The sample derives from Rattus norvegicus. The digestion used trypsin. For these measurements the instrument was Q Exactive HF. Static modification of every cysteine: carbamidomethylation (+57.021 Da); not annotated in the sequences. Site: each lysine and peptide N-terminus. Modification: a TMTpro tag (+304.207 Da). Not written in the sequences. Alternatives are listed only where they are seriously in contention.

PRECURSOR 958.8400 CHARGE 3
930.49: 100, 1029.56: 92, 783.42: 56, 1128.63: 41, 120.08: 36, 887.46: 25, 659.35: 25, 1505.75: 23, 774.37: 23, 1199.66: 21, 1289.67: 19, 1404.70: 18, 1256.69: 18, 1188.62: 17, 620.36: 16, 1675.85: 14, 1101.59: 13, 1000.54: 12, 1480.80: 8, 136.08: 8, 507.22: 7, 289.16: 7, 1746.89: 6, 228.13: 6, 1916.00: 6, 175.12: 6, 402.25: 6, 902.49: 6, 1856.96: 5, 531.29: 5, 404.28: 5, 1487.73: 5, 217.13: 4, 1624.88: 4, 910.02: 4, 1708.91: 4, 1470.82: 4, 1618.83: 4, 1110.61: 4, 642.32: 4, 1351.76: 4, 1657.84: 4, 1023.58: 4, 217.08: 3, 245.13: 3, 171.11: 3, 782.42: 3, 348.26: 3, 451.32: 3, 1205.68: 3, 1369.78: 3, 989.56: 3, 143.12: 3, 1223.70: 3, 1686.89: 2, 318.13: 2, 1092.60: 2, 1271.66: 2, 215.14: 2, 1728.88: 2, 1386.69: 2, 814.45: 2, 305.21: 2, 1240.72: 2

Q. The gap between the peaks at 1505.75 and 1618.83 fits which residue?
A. A difference of 113.08 is observed; it matches leucine or isoleucine (L/I), residue mass 113.08.

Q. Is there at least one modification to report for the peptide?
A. None.

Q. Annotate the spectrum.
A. y_1 175.12 | y_2 289.16 | y_3 402.25 | y_4 531.29 | y_5 659.35 | y_6 774.37 | y_7 887.46 | y_8 1000.54 | y_9 1101.59 | y_10 1188.62 | y_11 1289.67 | y_12 1404.70 | y_13 1505.75 | y_14 1618.83 | y_15 1675.85 | y_16 1746.89 | b_1 404.28 | b_3 620.36 | b_4 783.42 | b_5 930.49 | b_6 1029.56 | b_7 1128.63 | b_8 1199.66 | b_9 1256.69 | b_10 1369.78 | b_11 1470.82 | b_13 1686.89 | y_5-17 642.32 | y_11-18 1271.66 | y_12-18 1386.69 | y_13-18 1487.73 | y_15-18 1657.84 | y_16-18 1728.88 | b_7-18 1110.61 | b_10-18 1351.76 | b_15-18 1856.96 | a_5 902.49 | int(VA-28) 143.12 | int(VA) 171.11 | int(LT) 215.14 | int(TD) 217.08 | int(IN) 228.13 | int(TDT) 318.13 | immonium F 120.08 | immonium Y 136.08 | tag ion 305.21

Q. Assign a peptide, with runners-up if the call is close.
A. VTDYFVVAGLTDTSTLLDQEINR, 99%